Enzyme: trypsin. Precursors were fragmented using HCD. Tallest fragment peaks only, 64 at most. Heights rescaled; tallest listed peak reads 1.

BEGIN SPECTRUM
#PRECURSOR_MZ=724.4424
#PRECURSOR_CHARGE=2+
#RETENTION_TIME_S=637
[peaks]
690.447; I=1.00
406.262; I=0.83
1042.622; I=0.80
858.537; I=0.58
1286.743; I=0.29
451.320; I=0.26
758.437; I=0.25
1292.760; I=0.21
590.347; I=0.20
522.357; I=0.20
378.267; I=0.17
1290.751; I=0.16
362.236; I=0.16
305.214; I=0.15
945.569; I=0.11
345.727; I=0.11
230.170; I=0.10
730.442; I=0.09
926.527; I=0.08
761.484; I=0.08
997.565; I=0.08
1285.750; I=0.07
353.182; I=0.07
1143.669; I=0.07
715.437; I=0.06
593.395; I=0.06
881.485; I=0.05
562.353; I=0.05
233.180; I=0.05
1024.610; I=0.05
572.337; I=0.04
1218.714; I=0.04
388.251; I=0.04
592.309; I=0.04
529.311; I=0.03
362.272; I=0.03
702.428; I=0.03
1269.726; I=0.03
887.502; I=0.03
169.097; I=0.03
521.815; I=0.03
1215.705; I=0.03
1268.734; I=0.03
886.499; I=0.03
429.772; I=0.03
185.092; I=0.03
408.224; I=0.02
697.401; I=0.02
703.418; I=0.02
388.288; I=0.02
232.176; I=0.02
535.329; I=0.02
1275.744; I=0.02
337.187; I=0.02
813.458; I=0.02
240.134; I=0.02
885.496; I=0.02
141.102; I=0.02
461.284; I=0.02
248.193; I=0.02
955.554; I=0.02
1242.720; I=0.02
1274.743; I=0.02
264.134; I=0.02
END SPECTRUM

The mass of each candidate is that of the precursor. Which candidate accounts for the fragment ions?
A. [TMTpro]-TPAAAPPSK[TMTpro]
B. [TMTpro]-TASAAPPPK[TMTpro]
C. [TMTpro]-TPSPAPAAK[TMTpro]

Best fit: C
Match counts for b and y ions: 6 for A, 5 for B and 16 for C.

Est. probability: 0.99
Ions assigned: internal PA-CO (141.102), internal PA (169.097), internal PS (185.092), internal APA (240.134), cleaved tag (305.214), internal PAPA (337.187), y4 2+ (345.727), internal PSPA (353.182), a1 (378.267), b1 (406.262), internal PAPAA (408.224), y6 2+ (429.772), y1 (451.320), y8 2+ (521.815), y2 (522.357), a3 (562.353), b3-H2O (572.337), b3 (590.347), y3 (593.395), y4 (690.447), precursor-H2O 2+ (715.437), a5 (730.442), b5 (758.437), y5 (761.484), y6 (858.537), b7 (926.527), y7 (945.569), b8 (997.565), y8-H2O (1024.610), y8 (1042.622)